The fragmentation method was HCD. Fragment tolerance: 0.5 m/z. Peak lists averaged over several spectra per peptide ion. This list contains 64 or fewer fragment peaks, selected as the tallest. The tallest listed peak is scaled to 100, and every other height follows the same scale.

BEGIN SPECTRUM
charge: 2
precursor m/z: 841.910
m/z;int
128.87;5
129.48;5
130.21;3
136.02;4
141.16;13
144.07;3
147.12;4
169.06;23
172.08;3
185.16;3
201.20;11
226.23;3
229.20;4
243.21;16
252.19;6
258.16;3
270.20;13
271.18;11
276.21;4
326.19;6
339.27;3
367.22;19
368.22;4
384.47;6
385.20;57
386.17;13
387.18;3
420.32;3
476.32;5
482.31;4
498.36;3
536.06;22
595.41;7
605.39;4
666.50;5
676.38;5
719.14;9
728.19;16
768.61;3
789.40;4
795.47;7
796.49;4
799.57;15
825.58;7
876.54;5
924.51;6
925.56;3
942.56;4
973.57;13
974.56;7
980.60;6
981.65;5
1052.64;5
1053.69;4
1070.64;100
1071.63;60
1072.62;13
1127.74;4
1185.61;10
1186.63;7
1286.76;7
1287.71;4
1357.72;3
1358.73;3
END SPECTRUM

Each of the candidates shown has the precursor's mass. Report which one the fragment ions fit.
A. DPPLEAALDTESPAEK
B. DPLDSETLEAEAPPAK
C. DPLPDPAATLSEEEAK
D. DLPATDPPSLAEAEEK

Answer: D

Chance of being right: 99%
Annotation: 130.21: y1-17 | 147.12: y1 | 201.20: a2 | 229.20: b2 | 258.16: y2-18 | 276.21: y2 | 326.19: b3 | 476.32: y4 | 498.36: b5 | 536.06: y10^2 | 595.41: b6-18 | 605.39: y5 | 676.38: y6 | 719.14: y14-18^2 | 728.19: y14^2 | 973.57: y9 | 974.56: y9 iso1 | 1052.64: y10-18 | 1070.64: y10 | 1071.63: y10 iso1 | 1185.61: y11 | 1186.63: y11 iso1 | 1286.76: y12 | 1287.71: y12 iso1 | 1357.72: y13 | 1358.73: y13 iso1